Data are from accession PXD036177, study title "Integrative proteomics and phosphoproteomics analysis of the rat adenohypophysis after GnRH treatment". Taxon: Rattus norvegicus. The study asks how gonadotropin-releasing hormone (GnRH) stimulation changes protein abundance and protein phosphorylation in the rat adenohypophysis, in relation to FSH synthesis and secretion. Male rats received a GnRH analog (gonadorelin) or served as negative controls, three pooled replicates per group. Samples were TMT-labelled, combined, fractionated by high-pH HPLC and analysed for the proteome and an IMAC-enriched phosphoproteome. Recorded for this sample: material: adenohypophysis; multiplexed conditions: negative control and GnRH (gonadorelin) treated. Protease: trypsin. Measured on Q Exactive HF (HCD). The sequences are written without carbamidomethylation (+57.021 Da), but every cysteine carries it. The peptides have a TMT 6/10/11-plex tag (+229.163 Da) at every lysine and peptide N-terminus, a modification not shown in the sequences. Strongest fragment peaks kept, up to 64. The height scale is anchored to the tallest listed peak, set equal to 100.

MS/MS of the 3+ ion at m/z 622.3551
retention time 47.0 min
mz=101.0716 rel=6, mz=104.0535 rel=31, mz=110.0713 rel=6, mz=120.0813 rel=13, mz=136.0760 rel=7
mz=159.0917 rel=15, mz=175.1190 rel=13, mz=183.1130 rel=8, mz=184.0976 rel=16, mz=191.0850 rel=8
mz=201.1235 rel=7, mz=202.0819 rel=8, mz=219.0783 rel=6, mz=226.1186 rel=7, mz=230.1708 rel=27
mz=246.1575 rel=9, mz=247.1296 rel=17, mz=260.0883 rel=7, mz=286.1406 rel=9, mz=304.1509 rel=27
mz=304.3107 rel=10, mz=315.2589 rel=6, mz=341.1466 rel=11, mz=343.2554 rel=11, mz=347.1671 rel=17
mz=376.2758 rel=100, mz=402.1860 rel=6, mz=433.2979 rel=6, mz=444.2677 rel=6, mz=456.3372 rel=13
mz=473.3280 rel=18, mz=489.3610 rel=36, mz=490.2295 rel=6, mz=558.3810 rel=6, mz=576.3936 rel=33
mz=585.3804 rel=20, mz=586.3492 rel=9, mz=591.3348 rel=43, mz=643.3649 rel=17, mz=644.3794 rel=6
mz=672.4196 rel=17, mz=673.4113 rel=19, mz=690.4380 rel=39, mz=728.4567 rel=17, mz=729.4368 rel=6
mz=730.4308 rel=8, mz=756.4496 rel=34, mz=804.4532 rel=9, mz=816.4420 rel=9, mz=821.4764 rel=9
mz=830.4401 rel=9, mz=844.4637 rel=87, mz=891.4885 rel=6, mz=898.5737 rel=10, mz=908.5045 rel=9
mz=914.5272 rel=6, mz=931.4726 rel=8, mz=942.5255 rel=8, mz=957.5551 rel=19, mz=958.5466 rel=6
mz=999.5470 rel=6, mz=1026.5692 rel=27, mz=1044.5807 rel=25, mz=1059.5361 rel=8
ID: LLESGDLSMNSIK, probability 0.99
Mass error: +2.9 ppm | Explained intensity: 59% | Protein: AP-3 complex subunit delta-1 (Ap3d1, F7F0K5) | Order not shown by the fragments: none
Peak identities: 376.28 is y1; 489.36 is y2; 576.39 is y3; 690.44 is y4; 821.48 is y5; 908.50 is y6; 343.26 is b1; 456.34 is b2; 585.38 is b3; 672.42 is b4; 729.44 is b5; 844.46 is b6; 957.56 is b7; 1044.58 is b8; 558.38 is y3-18; 673.41 is y4-17; 804.45 is y5-17; 891.49 is y6-17; 1026.57 is b8-18; 315.26 is a1; 183.11 is internal LS-18; 191.09 is internal SM-28; 201.12 is internal LS; 202.08 is internal NS; 219.08 is internal SM; 260.09 is internal SGD; 286.14 is internal GDL; 104.05 is imm M; 230.17 is cleaved tag